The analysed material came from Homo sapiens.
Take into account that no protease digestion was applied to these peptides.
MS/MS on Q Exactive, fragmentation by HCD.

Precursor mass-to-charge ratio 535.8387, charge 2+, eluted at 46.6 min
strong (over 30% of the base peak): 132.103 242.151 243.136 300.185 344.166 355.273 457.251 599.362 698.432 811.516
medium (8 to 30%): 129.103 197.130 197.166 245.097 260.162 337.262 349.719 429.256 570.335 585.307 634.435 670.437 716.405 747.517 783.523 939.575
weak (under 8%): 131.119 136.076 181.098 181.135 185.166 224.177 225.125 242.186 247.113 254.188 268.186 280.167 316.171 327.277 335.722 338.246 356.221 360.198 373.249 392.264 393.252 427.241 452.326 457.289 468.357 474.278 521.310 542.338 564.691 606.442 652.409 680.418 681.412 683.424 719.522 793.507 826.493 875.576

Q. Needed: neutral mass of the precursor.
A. 1069.663 Da, where the mass equals 2 times (m/z − 1.00728).

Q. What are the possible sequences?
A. {"KLLPM[Oxidation]VIQL": "99%"}

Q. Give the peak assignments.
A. y1 (132.103), b2-H2O (224.177), y2-H2O (242.151), b2 (242.186), y2-NH3 (243.136), internal-PM[Oxidation] (245.097), internal-M[Oxidation]V (247.113), y2 (260.162), b5(2+) (300.185), a3 (327.277), b3-H2O (337.262), b3-NH3 (338.246), internal-PM[Oxidation]V (344.166), b6(2+) (349.719), b3 (355.273), y3-NH3 (356.221), internal-M[Oxidation]VI (360.198), y3 (373.249), b4 (452.326), internal-LPM[Oxidation]V (457.251), internal-PM[Oxidation]VIQ (585.307), b5 (599.362), b6-CH4SO (634.435), y6-CH4SO (652.409), a6 (670.437), b6-H2O (680.418), b6-NH3 (681.412), b6 (698.432), y6 (716.405), b7-CH4SO (747.517), a7 (783.523), b7-H2O (793.507), b7 (811.516), b8-CH4SO (875.576), b8 (939.575)